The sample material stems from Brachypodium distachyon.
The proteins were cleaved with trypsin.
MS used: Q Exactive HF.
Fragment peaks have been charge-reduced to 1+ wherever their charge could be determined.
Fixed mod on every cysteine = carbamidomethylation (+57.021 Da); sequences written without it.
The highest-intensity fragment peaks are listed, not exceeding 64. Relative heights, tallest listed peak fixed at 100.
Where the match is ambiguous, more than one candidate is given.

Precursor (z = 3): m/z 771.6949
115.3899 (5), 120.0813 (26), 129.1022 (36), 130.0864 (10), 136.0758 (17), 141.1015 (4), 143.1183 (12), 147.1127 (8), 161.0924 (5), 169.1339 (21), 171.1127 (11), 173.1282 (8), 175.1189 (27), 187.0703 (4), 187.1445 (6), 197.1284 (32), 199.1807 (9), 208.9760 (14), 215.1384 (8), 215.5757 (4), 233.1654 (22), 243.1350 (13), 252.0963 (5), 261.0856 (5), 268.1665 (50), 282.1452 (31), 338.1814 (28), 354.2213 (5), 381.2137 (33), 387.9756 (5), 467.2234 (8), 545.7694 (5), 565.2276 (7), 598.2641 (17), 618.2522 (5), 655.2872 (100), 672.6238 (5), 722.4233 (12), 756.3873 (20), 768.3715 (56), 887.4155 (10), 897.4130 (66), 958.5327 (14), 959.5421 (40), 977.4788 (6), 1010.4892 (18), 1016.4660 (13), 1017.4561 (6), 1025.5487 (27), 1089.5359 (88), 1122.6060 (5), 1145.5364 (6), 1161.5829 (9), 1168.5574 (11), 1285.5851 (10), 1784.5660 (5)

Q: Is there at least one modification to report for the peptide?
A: No, none.

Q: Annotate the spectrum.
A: 175.12 -> y1 +R; 338.18 -> y2 +Y; 467.22 -> y3 +E; 598.26 -> y4 +M; 655.29 -> y5 +G; 768.37 -> y6 +I; 897.41 -> y7 +E; 1010.49 -> y8 +L; 1168.56 -> y10 +GT; 171.11 -> b2 +GL; 756.39 -> b8; 887.42 -> b9 +M; 1016.47 -> b10 +E; 1285.59 -> b13-H2O; 143.12 -> a2; 187.07 -> internal-AD; 187.14 -> internal-TL-CO; 197.13 -> internal-TL-H2O; 215.14 -> internal-TL; 243.14 -> internal-LE; 136.08 -> immonium Y

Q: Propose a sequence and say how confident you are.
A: GLVKDGADMEEGTLEIGMEYR
Match confidence: 0.99
Could also be: none in contention

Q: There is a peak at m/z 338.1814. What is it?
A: It is y2 at m/z 338.1814: the last 2 residues (YR), charge 1+.

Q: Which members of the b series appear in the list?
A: b2, b8, b9 and b10.

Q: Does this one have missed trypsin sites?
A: 1; cleavage was missed after K4.